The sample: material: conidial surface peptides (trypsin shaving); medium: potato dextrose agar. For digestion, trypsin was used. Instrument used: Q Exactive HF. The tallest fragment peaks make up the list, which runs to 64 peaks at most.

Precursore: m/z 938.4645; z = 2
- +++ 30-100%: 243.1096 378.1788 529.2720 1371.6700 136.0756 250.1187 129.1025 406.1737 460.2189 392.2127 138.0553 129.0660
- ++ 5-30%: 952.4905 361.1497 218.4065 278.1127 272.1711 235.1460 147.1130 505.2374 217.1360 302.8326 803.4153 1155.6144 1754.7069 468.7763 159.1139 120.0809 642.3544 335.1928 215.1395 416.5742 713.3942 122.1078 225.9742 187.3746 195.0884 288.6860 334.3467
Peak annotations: 147.1130 [y1 +K]; 335.1928 [y3 +TS]; 392.2127 [y4 +G]; 529.2720 [y5 +H]; 642.3544 [y6 +L]; 713.3942 [y7 +A]; 1155.6144 [y11]; 1371.6700 [y13 +SE]; 129.0660 [b2 +GA]; 243.1096 [b3 +N]; 406.1737 [b4 +Y]; 505.2374 [b5 +V]; 129.1025 [y1-H2O]; 952.4905 [y9-NH3]; 378.1788 [a4]; 195.0884 [HG internal]; 250.1187 [NY-CO internal]; 278.1127 [NY internal]; 136.0756 [imm. Y]
Match: GANYVSESVQQALHGTSK - 99%
Molecular formula: C79H126N24O29 | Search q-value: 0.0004 | From protein: Glucose-repressible gene protein (ALT_7230, A0AAN5YLY5) | Observed mass: 1874.914 Da | Termini: one end was not made by the enzyme | Stretches of unproven order: G1-A2, S6-E7, S8-Q11, T16-S17